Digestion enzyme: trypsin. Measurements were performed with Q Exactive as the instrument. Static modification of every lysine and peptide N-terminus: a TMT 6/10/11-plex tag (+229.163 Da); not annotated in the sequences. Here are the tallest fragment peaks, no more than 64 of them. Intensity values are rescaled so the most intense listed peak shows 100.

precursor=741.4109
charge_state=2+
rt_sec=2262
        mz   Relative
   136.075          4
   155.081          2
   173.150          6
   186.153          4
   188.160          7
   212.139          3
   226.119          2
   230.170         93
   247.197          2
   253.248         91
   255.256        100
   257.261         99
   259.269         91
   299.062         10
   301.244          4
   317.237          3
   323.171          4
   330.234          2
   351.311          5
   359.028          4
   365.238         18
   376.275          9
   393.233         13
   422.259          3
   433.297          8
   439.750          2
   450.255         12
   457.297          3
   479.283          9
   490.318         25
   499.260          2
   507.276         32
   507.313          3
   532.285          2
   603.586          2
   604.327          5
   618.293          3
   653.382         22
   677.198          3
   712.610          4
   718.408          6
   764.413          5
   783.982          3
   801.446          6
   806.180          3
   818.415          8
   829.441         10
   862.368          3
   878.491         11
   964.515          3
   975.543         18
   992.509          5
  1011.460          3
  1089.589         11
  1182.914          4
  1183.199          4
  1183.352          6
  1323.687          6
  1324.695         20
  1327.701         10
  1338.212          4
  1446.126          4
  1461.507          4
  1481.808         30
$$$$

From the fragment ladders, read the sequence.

The precursor sits at m/z 741.4109 with charge 2+, so the neutral mass is 1480.807 Da.

y ions: C-terminus first, starting mass water plus a proton (19.018):
y1 376.275: +357.257 = K(+229.16)
y2 433.297: +57.022 = G
y3 490.318: +57.021 = G
y4 653.382: +163.064 = Y
y6 878.491: +225.109 = perhaps P + Q (order unknown)
y7 975.543: +97.052 = P
y? 1089.589: +114.046 = perhaps N, or G + G
Between the last y ion and the whole peptide (MH+): 392.23 = Y with the terminal +229.16

b ions in order from the N-terminus, measured from a proton (1.007):
b1 393.233: +392.226 = Y with the terminal +229.16
b2 450.255: +57.022 = G
b3 507.276: +57.021 = G
b4 604.327: +97.051 = P
b6 829.441: +225.114 = perhaps P + Q (order unknown)
b7 992.509: +163.068 = Y
What is left from the last b ion to MH+ less water: 471.29 = perhaps K(+229.16) + N (order unknown)

These steps get as far as YGGP[225.114 Da]YGGK, leaving the gaps open.

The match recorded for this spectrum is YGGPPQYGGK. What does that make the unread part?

225.114 = PQ (calculated 225.111)
Its calculated mass is 1480.808 Da, and the precursor gives 1480.807.

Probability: 0.99
Ions assigned: Y immonium = 136.075; cleaved tag = 230.170; internal PPQ = 323.171; a1+ = 365.238; y1+ = 376.275; b1+ = 393.233; a2+ = 422.259; y2+ = 433.297; y6++ = 439.750; b2+ = 450.255; a3+ = 479.283; y3+ = 490.318; b3+ = 507.276; b4+ = 604.327; y4+ = 653.382; y5-NH3+ = 764.413; a6+ = 801.446; b6+ = 829.441; y6+ = 878.491; a7+ = 964.515; y7+ = 975.543; b7+ = 992.509; y9+ = 1089.589; precursor+ = 1481.808